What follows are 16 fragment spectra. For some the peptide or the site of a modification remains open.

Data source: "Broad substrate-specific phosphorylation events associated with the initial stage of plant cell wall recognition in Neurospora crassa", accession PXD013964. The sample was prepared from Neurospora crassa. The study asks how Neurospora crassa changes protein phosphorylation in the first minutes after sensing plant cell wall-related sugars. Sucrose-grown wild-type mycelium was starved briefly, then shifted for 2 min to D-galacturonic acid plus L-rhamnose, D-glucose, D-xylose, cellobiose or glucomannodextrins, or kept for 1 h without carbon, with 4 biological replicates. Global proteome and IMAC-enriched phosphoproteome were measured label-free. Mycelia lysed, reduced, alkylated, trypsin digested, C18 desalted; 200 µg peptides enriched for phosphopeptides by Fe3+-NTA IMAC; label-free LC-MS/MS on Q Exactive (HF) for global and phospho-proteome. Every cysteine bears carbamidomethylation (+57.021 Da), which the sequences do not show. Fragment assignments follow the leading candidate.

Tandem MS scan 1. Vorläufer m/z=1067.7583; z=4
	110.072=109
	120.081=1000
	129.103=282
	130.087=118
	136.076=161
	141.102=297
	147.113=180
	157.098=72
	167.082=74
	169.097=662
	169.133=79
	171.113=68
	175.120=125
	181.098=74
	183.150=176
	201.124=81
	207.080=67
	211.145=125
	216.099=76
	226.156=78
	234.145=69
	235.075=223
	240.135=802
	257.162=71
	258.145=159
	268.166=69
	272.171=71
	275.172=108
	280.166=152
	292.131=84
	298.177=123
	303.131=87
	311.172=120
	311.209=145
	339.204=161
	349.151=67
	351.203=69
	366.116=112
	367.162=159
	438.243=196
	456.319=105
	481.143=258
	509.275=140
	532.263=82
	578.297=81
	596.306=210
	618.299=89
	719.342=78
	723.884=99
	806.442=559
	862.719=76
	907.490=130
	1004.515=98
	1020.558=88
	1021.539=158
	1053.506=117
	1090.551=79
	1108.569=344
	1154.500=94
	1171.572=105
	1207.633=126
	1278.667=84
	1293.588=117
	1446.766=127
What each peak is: no assignments
Proposed sequence: not identified

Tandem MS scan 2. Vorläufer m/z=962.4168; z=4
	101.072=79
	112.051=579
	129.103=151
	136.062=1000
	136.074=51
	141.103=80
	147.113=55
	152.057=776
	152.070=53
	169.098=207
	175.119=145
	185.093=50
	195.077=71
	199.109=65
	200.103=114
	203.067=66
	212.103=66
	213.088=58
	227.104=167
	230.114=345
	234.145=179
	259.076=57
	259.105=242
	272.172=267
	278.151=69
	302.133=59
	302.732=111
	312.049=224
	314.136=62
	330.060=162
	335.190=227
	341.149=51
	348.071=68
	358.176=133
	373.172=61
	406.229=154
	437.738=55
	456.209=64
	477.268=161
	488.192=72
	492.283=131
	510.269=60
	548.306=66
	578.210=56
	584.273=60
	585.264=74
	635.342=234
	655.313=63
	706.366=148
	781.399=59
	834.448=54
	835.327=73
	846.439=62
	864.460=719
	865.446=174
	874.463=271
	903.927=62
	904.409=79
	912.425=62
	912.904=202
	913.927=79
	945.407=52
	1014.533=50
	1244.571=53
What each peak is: no assignments
Proposed sequence: not identified

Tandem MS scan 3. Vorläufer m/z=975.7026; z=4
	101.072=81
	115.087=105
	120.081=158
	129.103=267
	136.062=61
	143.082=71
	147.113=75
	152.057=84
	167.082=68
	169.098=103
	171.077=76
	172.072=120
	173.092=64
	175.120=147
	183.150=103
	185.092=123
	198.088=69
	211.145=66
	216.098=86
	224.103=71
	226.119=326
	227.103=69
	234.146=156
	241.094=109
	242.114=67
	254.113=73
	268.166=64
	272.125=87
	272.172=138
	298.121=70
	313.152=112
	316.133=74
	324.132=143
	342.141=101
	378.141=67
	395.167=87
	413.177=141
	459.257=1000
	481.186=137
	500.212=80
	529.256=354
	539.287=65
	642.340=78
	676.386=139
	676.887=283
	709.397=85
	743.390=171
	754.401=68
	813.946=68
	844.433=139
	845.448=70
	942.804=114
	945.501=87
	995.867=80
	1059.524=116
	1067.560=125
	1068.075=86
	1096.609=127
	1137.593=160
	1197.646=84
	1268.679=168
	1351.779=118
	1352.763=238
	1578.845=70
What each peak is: no assignments
Proposed sequence: none found

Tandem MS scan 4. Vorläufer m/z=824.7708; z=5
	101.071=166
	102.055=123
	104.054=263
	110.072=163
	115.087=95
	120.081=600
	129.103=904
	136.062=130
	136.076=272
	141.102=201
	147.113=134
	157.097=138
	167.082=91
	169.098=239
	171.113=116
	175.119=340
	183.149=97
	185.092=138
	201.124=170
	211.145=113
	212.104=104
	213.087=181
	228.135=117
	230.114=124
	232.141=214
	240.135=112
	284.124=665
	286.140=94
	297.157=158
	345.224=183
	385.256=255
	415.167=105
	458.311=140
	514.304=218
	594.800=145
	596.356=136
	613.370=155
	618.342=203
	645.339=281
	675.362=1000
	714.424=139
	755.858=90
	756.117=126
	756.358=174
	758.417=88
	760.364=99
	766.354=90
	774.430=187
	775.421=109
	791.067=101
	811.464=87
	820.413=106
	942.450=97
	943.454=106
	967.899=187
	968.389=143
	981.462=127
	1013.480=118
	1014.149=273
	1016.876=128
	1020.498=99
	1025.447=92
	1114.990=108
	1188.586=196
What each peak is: no assignments
Proposed sequence: unidentified

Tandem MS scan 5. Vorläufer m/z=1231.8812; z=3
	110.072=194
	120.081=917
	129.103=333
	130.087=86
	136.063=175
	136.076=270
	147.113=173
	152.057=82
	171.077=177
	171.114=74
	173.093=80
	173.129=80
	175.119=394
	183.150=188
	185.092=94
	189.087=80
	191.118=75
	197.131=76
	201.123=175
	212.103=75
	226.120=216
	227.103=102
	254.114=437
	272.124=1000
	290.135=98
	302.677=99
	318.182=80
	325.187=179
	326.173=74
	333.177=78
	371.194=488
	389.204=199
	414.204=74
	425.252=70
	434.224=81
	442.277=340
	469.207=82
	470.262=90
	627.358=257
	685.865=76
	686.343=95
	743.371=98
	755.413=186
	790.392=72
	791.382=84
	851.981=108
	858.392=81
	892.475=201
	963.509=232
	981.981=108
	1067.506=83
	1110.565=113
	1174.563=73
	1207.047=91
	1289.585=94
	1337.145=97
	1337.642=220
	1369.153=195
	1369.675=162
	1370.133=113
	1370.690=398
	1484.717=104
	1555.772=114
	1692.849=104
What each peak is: no assignments
Proposed sequence: unidentified

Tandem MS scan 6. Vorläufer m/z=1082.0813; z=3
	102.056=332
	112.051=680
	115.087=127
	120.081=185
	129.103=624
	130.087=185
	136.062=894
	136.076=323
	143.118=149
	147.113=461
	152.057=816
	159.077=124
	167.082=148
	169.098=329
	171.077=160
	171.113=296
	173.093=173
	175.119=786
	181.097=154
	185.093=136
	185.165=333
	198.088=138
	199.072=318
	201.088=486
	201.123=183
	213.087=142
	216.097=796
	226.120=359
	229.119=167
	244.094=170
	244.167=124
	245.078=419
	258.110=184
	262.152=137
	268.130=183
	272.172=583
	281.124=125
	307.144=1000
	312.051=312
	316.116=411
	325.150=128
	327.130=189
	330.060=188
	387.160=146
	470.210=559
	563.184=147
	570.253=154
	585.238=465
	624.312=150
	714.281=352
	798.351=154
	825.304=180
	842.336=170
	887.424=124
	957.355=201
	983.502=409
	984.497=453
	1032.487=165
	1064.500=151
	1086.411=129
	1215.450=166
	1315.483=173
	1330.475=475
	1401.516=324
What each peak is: imm. E = 102.06 | y1-H2O = 129.10 | y1-NH3 = 130.09 | imm. Y = 136.08 | y1 = 147.11 | b2-H2O = 198.09 | b2-NH3 = 199.07 | b2 = 216.10 | y2 = 307.14 | internal-AED = 316.12 | y3 = 470.21 | b5-H2O = 563.18 | b6-H3PO4 = 570.25 | y4 = 585.24 | y5 = 714.28 | y6-NH3 = 825.30 | y6 = 842.34 | y7 = 957.36 | y8 = 1086.41 | y9 = 1215.45 | b13 = 1315.48 | y10 = 1330.48 | y11 = 1401.52
Proposed sequence: TNS[Phospho]PTSSSSAAEDIAENTADEEDQEDYCK
Est. probability: 0.60
Alternative assignments: TNSPTSSSS[Phospho]AAEDIAENTADEEDQEDYCK [0.10]; TNSPT[Phospho]SSSSAAEDIAENTADEEDQEDYCK [0.05]; TNSPTS[Phospho]SSSAAEDIAENTADEEDQEDYCK [0.05]
The doubt is over which residue is modified.

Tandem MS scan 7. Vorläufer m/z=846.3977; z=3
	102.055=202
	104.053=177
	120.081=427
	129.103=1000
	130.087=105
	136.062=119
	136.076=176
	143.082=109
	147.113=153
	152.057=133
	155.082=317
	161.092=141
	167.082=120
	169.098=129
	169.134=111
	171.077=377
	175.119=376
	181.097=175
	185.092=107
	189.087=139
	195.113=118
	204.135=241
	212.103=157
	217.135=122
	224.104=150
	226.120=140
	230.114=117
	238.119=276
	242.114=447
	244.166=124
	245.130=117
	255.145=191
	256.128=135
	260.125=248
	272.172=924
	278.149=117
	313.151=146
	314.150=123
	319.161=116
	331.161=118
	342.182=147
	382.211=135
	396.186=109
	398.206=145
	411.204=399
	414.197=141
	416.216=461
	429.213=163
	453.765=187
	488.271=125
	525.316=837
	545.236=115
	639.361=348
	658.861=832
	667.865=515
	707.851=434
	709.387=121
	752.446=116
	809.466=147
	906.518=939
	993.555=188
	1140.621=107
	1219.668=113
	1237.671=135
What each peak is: no assignments
Proposed sequence: no peptide assigned

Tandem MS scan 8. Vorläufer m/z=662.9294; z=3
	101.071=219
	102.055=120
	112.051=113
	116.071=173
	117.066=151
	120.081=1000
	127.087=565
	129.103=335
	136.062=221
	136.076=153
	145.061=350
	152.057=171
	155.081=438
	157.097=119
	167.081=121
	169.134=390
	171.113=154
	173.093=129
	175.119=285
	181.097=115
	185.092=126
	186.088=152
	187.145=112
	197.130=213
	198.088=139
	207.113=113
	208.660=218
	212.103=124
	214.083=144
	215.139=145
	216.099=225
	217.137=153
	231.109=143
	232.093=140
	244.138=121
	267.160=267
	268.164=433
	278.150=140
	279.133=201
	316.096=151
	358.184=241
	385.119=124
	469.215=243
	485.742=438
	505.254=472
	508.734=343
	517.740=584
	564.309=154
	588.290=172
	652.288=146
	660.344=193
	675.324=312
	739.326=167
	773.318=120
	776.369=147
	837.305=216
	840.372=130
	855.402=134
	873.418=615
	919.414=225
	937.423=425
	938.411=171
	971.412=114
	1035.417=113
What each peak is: imm. Q = 101.07 | a2 = 117.07 | imm. F = 120.08 | b2 = 145.06 | y1 = 175.12 | b3-H2O = 214.08 | b3 = 232.09 | y2-H3PO4 = 244.14 | y3-H3PO4 = 358.18 | y8-H3PO4^2 = 469.22 | y4-H3PO4 = 505.25 | y9-H3PO4^2 = 517.74 | y5-H3PO4 = 652.29 | y6-H3PO4 = 739.33 | y7-H3PO4 = 840.37 | y8-H3PO4 = 937.42 | y8-H3PO4+i = 938.41
Proposed sequence: SGSQGM[Oxidation]SFGPPTSM[Oxidation]FNS[Phospho]R
Est. probability: 0.99
Alternative assignments: none found

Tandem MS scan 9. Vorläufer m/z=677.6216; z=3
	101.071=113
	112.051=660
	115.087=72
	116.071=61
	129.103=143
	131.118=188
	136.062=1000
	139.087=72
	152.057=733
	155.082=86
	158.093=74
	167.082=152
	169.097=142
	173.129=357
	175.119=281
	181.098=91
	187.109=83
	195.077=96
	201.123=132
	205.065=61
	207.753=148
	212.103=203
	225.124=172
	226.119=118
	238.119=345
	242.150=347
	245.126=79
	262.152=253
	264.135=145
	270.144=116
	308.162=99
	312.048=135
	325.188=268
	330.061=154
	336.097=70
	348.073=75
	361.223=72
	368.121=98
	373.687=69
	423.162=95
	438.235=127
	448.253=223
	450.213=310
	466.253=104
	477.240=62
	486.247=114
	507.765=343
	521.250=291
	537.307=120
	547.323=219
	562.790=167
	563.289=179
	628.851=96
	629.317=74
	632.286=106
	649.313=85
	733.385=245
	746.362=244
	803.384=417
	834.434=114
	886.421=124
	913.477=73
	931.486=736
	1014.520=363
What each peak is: imm. Q = 101.07 | y1-NH3 = 158.09 | a2 = 173.13 | y1 = 175.12 | b2 = 201.12 | y2-NH3 = 245.13 | y2 = 262.15 | b3-H3PO4 = 270.14 | internal-PAVG = 325.19 | internal-S[Phospho]PA = 336.10 | b3 = 368.12 | y7^2 = 373.69 | b5-H3PO4 = 438.24 | y4 = 450.21 | y5 = 521.25 | b6-H3PO4 = 537.31 | y6-NH3 = 632.29 | y6 = 649.31 | y7 = 746.36 | y8 = 803.38 | y9-CH4SO = 886.42
Proposed sequence: SIS[Phospho]PAVGM[Oxidation]GGQM[Oxidation]GPQAGMSR
Est. probability: 0.95
Alternative assignments: none found

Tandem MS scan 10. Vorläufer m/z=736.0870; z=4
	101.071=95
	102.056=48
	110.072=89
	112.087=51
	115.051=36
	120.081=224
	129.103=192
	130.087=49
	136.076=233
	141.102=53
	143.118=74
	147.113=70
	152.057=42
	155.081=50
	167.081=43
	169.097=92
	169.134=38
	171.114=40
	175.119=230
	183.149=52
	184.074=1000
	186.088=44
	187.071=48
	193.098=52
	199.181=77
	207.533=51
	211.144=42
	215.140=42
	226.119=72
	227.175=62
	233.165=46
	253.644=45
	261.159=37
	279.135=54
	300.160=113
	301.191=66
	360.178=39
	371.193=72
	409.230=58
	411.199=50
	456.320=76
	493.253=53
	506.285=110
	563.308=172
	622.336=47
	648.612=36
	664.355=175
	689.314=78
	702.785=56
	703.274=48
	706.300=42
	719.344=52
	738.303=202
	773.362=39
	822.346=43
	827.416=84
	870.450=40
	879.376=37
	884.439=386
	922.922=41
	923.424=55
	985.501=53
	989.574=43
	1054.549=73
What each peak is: no assignments
Proposed sequence: no reliable match

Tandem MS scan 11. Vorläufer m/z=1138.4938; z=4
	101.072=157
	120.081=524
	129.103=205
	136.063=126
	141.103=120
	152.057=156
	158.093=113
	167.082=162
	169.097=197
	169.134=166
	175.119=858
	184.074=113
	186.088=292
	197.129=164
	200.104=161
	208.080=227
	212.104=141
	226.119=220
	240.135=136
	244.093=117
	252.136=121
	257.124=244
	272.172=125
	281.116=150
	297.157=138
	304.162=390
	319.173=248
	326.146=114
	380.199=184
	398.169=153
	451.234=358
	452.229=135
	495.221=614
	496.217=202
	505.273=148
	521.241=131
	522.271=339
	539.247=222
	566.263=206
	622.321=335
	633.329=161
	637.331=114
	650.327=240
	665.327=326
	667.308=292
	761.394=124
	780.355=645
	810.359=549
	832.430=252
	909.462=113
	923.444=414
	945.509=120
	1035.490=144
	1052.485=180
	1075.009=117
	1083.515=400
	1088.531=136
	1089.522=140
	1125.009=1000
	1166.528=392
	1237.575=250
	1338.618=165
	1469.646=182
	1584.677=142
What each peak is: no assignments
Proposed sequence: unassigned

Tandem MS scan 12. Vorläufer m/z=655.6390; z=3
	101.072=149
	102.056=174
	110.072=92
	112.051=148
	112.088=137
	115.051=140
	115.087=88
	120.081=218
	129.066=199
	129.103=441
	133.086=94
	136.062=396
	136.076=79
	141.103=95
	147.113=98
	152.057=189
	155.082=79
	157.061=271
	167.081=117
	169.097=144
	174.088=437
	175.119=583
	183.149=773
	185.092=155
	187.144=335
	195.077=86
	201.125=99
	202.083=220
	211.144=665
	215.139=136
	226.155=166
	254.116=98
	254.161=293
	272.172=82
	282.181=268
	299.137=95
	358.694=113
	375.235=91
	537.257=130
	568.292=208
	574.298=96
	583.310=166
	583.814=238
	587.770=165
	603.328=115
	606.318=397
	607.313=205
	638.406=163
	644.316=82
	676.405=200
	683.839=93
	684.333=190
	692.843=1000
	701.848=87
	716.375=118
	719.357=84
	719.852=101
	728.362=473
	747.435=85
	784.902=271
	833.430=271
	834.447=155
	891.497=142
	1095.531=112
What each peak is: imm. Q = 101.07 | imm. R-NH3 = 112.09 | a2 = 174.09 | y1 = 175.12 | b2 = 202.08 | internal-PLA = 282.18 | b3 = 299.14 | y6^2 = 358.69 | y10-H3PO4^2 = 587.77 | y11-H3PO4^2 = 644.32 | y12-H3PO4^2 = 692.84 | y6 = 716.38 | y13-H3PO4^2 = 728.36 | y14-H3PO4^2 = 784.90 | y15-H3PO4^2 = 833.43
Proposed sequence: NSPLAPLTCQS[Phospho]PNSSRR
Est. probability: 0.95
Alternative assignments: none found

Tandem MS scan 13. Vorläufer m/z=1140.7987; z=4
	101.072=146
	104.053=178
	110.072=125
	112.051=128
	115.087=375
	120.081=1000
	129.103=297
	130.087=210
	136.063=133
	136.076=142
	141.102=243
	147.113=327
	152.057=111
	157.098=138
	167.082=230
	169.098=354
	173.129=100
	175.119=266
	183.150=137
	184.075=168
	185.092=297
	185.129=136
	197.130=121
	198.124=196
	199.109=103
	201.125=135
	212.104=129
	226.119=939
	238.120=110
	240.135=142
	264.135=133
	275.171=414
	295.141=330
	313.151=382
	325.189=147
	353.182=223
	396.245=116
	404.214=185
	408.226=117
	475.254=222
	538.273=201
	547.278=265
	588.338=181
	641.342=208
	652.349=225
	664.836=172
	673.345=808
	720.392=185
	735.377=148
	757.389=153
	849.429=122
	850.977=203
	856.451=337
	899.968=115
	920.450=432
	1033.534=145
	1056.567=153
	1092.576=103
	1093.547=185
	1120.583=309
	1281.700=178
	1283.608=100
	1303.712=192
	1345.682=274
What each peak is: no assignments
Proposed sequence: no reliable match

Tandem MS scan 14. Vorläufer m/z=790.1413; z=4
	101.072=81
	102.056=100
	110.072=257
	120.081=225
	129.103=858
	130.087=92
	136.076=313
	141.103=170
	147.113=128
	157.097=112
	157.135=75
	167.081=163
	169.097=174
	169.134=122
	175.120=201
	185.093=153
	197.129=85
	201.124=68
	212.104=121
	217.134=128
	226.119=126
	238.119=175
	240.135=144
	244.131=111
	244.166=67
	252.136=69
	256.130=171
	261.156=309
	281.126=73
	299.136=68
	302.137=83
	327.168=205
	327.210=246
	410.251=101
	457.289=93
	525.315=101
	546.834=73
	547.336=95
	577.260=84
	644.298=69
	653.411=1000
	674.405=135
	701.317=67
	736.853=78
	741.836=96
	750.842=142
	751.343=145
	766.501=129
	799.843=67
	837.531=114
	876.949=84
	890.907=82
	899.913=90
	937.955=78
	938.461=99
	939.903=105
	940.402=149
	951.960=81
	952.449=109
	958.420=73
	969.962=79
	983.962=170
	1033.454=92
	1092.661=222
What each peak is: no assignments
Proposed sequence: none found

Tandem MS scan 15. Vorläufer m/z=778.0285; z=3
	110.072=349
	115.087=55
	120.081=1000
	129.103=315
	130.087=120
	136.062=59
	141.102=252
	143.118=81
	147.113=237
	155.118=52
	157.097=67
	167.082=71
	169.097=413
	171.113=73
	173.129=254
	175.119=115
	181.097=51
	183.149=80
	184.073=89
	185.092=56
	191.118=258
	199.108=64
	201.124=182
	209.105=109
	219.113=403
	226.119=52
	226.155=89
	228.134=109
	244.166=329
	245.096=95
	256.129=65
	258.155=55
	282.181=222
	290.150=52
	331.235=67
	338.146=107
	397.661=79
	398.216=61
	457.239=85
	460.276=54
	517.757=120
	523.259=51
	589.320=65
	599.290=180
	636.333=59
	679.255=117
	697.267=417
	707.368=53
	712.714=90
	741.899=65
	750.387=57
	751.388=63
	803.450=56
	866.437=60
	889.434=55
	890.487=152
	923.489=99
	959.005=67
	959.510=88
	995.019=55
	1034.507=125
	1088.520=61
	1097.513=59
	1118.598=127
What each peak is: y1-H2O = 129.10 | y1-NH3 = 130.09 | y1 = 147.11 | b2 = 258.16 | y3 = 331.24 | b7^2 = 397.66 | b4-H3PO4 = 398.22 | y4 = 460.28 | y5 = 589.32 | b6-H3PO4 = 599.29 | b6-H2O = 679.26 | b6 = 697.27 | y7 = 803.45 | y16-H2O^2 = 866.44 | y8 = 890.49 | y10 = 1118.60
Proposed sequence: RTS[Phospho]ASNPM[Oxidation]SSVDLSTIEEALK
Est. probability: 0.75
Alternative assignments: RTSAS[Phospho]NPM[Oxidation]SSVDLSTIEEALK [0.10]; RT[Phospho]SASNPM[Oxidation]SSVDLSTIEEALK [0.10]
The doubt is over which residue is modified.

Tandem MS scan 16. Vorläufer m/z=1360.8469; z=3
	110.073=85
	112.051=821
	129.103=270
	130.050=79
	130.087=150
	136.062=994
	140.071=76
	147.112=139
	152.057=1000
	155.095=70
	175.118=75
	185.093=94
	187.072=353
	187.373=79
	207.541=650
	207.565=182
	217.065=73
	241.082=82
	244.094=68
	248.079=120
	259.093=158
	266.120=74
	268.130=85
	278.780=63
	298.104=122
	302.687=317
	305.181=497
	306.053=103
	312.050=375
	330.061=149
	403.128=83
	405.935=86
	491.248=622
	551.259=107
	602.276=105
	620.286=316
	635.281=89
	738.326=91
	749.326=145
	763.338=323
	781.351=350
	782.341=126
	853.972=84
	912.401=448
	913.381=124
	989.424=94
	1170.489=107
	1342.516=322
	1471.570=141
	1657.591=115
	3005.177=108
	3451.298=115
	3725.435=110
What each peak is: no assignments
Proposed sequence: none found